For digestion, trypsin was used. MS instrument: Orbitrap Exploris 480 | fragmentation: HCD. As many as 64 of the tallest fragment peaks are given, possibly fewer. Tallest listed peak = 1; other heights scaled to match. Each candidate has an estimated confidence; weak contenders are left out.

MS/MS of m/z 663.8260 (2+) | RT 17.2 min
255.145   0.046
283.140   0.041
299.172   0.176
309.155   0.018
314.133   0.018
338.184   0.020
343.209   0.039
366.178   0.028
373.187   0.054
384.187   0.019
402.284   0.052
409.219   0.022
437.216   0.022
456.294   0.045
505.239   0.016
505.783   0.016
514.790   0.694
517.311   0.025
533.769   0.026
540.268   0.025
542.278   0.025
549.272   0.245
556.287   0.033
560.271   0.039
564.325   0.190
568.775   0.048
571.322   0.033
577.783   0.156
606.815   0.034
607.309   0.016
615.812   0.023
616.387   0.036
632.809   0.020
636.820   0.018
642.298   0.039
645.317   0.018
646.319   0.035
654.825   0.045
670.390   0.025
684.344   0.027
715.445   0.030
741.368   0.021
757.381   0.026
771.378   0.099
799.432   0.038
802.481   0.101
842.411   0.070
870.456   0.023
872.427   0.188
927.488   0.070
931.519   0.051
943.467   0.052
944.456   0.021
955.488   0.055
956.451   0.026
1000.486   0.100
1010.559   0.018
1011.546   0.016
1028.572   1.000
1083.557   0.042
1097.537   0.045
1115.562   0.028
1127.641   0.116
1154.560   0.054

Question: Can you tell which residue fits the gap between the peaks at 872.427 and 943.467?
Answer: Gap: 71.040 | Match: alanine (A) | Residue mass: 71.037

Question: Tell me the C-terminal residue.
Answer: Residue: arginine (R).

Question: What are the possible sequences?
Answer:
* TAGPGATSQFAYR, confident

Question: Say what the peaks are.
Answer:
m/z 283.140: int(AGPG)
m/z 309.155: b4-18
m/z 338.184: y2
m/z 366.178: b5-18
m/z 384.187: b5
m/z 409.219: y3
m/z 437.216: b6-18
m/z 540.268: y10-18(2+)
m/z 549.272: y10(2+)
m/z 556.287: y4
m/z 568.775: y11-18(2+)
m/z 577.783: y11(2+)
m/z 654.825: prec-18(2+)
m/z 684.344: y5
m/z 872.427: y7
m/z 943.467: y8
m/z 1000.486: y9
m/z 1097.537: y10
m/z 1154.560: y11
Probably co-isolated: AQVPESVVDKVR (2+, m/z 663.87): b3 299.172, y3 402.284, y4 517.311, y6 715.445, y7 802.481, y8 931.519, y9 1028.572, y10 1127.641